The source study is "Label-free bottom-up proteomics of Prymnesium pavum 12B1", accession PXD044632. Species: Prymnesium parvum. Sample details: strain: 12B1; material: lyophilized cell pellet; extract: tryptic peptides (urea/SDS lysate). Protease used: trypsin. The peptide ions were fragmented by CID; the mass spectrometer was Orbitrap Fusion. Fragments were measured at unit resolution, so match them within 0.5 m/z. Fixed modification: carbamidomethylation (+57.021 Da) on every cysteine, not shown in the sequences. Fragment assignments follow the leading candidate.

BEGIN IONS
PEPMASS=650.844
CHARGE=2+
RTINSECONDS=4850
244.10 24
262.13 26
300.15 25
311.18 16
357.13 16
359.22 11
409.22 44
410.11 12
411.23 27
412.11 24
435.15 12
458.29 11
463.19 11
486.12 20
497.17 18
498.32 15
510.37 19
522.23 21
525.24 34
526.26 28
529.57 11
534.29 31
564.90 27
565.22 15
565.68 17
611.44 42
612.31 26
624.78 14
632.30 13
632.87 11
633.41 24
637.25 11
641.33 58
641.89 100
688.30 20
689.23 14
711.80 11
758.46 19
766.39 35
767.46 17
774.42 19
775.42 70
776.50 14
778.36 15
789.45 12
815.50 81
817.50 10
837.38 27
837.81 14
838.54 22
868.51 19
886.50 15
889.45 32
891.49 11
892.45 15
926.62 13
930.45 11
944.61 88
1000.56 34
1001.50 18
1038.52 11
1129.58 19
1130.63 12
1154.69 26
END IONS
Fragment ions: 641.89 parent-H2O++, 944.61 y8, 815.50 y7, 611.44 y5, 525.24 b6-H2O, 564.90 y10++, 1154.69 b11, 244.10 b3, 486.12 b5, 758.46 y6, 510.37 y4, 357.13 b4, 886.50 b9-H2O, 458.29 a5, 529.57 y9++
Plausible peptides:
* GDAIEGFTLLHK - 99%
Calculated monoisotopic mass: 1299.6823 Da | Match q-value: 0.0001 | Organism: Prymnesium parvum